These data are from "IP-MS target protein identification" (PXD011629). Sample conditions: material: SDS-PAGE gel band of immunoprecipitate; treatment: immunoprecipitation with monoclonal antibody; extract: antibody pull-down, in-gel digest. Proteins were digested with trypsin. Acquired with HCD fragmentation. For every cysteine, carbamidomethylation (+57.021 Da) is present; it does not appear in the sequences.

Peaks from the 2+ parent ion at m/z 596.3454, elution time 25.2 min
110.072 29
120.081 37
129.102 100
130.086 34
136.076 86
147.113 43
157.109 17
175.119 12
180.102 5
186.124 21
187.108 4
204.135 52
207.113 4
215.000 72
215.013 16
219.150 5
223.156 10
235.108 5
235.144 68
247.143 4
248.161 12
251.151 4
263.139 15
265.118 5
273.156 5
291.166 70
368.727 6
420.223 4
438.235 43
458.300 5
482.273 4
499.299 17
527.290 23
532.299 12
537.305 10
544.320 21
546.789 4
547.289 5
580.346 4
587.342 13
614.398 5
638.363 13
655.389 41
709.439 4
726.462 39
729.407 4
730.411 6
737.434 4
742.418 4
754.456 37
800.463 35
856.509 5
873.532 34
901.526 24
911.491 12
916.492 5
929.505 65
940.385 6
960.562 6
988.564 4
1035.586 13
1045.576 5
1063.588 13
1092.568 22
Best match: RPSSVKVFSGK - 99%
Error: -0.8 ppm
Share of listed intensity explained: 53%
From protein: Heterogeneous nuclear ribonucleoprotein L (HNRNPL, P14866)
Taxon: Homo sapiens
Neutral mass: 1190.676 Da
Residues whose order the peaks leave open: P2-V5
Assigned peaks: 120.08: immonium F, 129.10: y_1-H2O, 130.09: y_1-NH3, 147.11: y_1, 186.12: y_2-H2O, 187.11: y_2-NH3, 204.14: y_2, 273.16: y_3-H2O, 291.17: y_3, 368.73: b_7-H2O^2+, 420.22: y_4-H2O, 438.24: y_4, 499.30: a_5, 527.29: b_5, 537.31: y_5, 587.34: precursor-H2O^2+, 638.36: b_6-NH3, 655.39: b_6, 726.46: a_7, 737.43: b_7-NH3, 754.46: b_7, 873.53: a_8, 901.53: b_8, 960.56: a_9, 988.56: b_9, 1035.59: y_10, 1045.58: b_10
Apparently also in the isolation window: VYEGERPLTK/2 at m/z 596.32, with 248.16: y_2, 263.14: b_2, 458.30: y_4, 614.40: y_5, 800.46: y_7, 929.51: y_8, 1092.57: y_9